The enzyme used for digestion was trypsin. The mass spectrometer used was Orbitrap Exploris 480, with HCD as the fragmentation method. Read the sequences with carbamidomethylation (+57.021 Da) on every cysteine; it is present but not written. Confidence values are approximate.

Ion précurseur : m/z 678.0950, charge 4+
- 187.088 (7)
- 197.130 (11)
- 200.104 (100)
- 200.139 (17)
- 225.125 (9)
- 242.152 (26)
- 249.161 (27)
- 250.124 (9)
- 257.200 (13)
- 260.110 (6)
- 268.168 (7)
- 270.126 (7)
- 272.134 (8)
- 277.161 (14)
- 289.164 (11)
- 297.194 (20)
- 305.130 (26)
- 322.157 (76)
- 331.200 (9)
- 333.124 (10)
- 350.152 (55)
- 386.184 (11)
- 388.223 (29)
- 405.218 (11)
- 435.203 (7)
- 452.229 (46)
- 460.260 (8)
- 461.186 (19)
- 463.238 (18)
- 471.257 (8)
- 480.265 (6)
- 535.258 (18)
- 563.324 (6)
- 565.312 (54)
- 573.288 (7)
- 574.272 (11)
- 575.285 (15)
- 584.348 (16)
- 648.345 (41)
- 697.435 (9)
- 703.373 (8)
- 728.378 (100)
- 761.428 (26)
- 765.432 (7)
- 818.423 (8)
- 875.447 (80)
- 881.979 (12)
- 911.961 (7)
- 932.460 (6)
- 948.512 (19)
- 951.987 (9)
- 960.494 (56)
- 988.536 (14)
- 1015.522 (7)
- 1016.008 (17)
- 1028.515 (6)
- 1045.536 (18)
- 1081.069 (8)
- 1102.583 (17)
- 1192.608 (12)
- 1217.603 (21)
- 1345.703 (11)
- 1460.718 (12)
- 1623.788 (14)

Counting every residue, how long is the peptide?
21 residues long.

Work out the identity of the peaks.
289.164 y2 +NR; 452.229 y3 +Y; 565.312 y4 +I; 728.378 y5 +Y; 875.447 y6 +F; 988.536 y7 +L; 1102.583 y8 +N; 1217.603 y9 +D; 1345.703 y10 +K; 1460.718 y11 +D; 1623.788 y12 +Y; 911.961 y14++ +AK; 960.494 y15++ +P; 1081.069 y17++ +LQ; 200.104 b2 +AQ; 386.184 b3 +W; 272.134 y2-NH3; 435.203 y3-NH3; 951.987 y15-NH3++; 1015.522 y16-H2O++; 1016.008 y16-NH3++; 200.139 AK internal; 242.152 LQ internal; 297.194 PAK internal; 322.157 WY-CO internal; 350.152 WY internal; 405.218 YLQ internal; 460.260 PAKY internal; 463.238 WYL internal; 471.257 KDNL internal; 575.285 PAKYD internal

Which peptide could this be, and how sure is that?
AQWYLQPAKYDKDNLFYIYNR - 99%

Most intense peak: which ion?
The signal at m/z 728.378 corresponds to y5, namely the last 5 residues (YIYNR), charge 1+.

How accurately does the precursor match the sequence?
Against the calculated m/z of 678.0920, the error is +4.5 ppm.